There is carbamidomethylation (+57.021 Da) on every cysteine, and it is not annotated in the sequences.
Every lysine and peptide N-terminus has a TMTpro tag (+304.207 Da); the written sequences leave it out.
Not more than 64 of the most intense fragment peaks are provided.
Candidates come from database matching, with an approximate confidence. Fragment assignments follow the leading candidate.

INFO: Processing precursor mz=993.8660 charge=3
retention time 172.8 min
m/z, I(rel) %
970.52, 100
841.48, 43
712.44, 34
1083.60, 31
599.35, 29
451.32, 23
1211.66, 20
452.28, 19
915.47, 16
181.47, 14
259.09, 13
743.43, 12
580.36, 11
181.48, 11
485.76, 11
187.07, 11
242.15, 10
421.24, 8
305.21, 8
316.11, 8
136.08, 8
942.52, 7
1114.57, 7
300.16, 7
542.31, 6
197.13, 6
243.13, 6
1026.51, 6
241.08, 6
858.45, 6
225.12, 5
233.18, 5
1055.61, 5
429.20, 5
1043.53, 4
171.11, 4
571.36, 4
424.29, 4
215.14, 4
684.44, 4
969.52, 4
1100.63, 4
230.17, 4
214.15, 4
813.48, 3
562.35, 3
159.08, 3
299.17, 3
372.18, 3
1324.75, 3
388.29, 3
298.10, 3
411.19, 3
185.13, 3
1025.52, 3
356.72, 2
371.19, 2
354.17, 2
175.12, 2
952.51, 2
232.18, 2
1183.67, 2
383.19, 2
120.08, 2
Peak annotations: F immonium = 120.08; Y immonium = 136.08; internal-GE-CO = 159.08; internal-LG = 171.11; internal-LA = 185.13; internal-GE = 187.07; internal-IQ-CO = 214.15; internal-LE-CO = 215.14; internal-LE-H2O = 225.12; internal-EE-H2O = 241.08; internal-IQ = 242.15; internal-LE = 243.13; internal-EE = 259.09; internal-GEE-H2O = 298.10; internal-QLG = 299.17; internal-LGE = 300.16; whole tag = 305.21; internal-GEE = 316.11; internal-LEE-H2O = 354.17; internal-EIQ = 371.19; internal-LEE = 372.18; a1 = 424.29; internal-LGEE = 429.20; y1 = 451.32; b1 = 452.28; y2-H2O = 562.35; a2 = 571.36; y2 = 580.36; b2 = 599.35; a3 = 684.44; b3 = 712.44; y3 = 743.43; a4 = 813.48; b4 = 841.48; y4 = 858.45; y5 = 915.47; a5 = 942.52; b5-H2O = 952.51; b5 = 970.52; y6-H2O = 1025.52; y6-NH3 = 1026.51; y6 = 1043.53; a6 = 1055.61; b6 = 1083.60; y7 = 1114.57; a7 = 1183.67; b7 = 1211.66; b8 = 1324.75
Hits:
1. FFLEEIQLGEELLAQGDYEK, secure, 99%
Mods: only the fixed ones; Formula: C125[13C]14H213N25[15N]4O42; Mass error: -0.4 ppm; Share of listed intensity explained: 86%; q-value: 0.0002; Neutral mass: 2978.576 Da

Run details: Species in the dataset: Homo sapiens and Mus musculus. Enzyme used for proteolysis: trypsin. Fragmentation: HCD; instrument: Orbitrap Eclipse.